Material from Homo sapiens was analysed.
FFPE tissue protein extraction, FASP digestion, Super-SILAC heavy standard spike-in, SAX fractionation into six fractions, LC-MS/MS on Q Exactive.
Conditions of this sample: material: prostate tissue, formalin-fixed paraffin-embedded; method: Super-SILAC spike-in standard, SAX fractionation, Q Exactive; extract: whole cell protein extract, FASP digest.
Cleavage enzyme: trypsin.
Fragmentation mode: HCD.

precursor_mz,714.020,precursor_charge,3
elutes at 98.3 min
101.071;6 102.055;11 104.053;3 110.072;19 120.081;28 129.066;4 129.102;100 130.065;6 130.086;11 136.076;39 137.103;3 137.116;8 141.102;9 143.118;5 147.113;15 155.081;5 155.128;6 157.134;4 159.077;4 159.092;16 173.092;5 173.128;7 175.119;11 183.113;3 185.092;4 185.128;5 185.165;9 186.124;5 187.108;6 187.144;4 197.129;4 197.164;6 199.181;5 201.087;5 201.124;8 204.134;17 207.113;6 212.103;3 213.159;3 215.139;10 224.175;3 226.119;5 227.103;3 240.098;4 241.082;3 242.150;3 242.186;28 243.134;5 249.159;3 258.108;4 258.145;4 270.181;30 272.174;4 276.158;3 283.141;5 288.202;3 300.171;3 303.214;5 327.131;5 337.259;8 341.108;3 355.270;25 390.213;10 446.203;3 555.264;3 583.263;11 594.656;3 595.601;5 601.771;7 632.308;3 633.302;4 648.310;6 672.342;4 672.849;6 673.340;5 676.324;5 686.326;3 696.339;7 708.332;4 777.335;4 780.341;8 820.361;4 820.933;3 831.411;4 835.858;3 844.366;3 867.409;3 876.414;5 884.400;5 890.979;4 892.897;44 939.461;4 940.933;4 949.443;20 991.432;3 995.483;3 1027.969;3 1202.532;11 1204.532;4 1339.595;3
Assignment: IKLPQGYHPNDVEEEWGK at M+1 (0.90)
PTMs: none
Molecular formula: C97H143N25O30
Calculated mass: 2138.0433 Da
Matched intensity: 59%
Protein's organism: Homo sapiens
Measured neutral mass: 2139.038 Da (M+1 peak)
Stretches of unproven order: I1-K2, G6-Y7, P9-N10
Peaks accounted for: 101.071 immonium Q; 102.055 immonium E; 110.072 immonium H; 129.102 y1-H2O; 130.086 y1-NH3; 136.076 immonium Y; 147.113 y1; 159.092 immonium W; 186.124 y2-H2O; 187.108 y2-NH3; 204.134 y2; 212.103 internal PN; 224.175 b2-H2O; 226.119 internal PQ; 242.186 b2; 283.141 internal PQG; 327.131 internal PND; 337.259 b3-H2O; 355.270 b3; 390.213 y3; 446.203 internal PQGY; 583.263 internal PQGYH; 595.601 y15(3+); 601.771 y10(2+); 672.849 b12-H2O(2+); 673.340 b12-NH3(2+); 777.335 y6; 780.341 y13(2+); 835.858 y14-NH3(2+); 844.366 y14(2+); 876.414 y7; 892.897 y15(2+); 940.933 y16-NH3(2+); 949.443 y16(2+); 991.432 y8; 1202.532 y10; 1339.595 y11